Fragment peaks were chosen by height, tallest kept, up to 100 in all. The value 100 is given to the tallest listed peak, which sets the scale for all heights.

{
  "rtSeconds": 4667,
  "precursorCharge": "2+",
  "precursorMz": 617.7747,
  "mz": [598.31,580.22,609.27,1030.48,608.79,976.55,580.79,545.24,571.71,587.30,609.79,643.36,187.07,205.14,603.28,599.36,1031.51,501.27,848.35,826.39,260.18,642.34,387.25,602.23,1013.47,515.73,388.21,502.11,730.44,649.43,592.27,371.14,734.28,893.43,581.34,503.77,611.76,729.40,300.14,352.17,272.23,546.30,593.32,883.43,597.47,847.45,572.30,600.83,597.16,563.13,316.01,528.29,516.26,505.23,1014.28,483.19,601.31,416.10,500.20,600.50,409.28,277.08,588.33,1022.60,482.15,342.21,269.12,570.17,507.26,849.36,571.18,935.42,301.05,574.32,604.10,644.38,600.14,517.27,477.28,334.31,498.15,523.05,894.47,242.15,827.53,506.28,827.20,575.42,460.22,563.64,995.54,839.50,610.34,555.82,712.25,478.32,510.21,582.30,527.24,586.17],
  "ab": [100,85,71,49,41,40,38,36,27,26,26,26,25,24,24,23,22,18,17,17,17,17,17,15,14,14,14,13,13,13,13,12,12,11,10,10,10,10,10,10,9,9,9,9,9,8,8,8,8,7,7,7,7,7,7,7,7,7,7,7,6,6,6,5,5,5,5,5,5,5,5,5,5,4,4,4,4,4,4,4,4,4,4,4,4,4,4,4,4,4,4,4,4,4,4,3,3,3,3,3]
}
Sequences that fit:
#1 WISNNPNGFEG, 0.99
Modifications: none; Cleavages seen: 6 of 10; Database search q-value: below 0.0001; Protein: UDP-glucose 4-epimerase (AB1Y20_008199, A0AB34IWI2); Location: 331-341; Taxon: Prymnesium parvum; Precursor neutral mass: 1233.535 Da; Residues the ladder does not order: W1-I2, N5-N7, E10-G11
Explained peaks: {"y2": 205.14, "y3": 352.17, "y4": 409.28, "y7": 734.28, "y8": 848.35, "y9": 935.42, "b2": 300.14, "b3": 387.25, "b4": 501.27, "b7": 826.39, "b8": 883.43, "b9": 1030.48, "y2-H2O": 187.07, "y5-H2O": 505.23, "y6-H2O": 602.23, "y6-NH3": 603.28, "b4-H2O": 483.19, "b5-NH3": 598.31, "b9-NH3": 1013.47, "a2": 272.23, "a5": 587.30, "parent-H2O++": 609.27, "b5-NH3 iso1": 599.36, "y6-NH3 iso1": 604.10, "b7 iso1": 827.20, "y8 iso1": 849.36, "b9-NH3 iso1": 1014.28, "b9 iso1": 1031.51}

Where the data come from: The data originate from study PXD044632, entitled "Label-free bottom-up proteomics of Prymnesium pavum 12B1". This one is from Prymnesium parvum. Bottom-up label-free proteomics of the haptophyte alga Prymnesium parvum strain 12B1, aimed at finding tryptic peptides that confirm expression of the putative giant PKZILLA polyketide synthase proteins. One cell pellet was digested and injected three times as technical replicates. The sample: strain: 12B1; material: lyophilized cell pellet; extract: tryptic peptides (urea/SDS lysate). Protease used: trypsin. These are CID spectra acquired on Orbitrap Fusion. The fragment scans are low resolution (about ±0.5 m/z).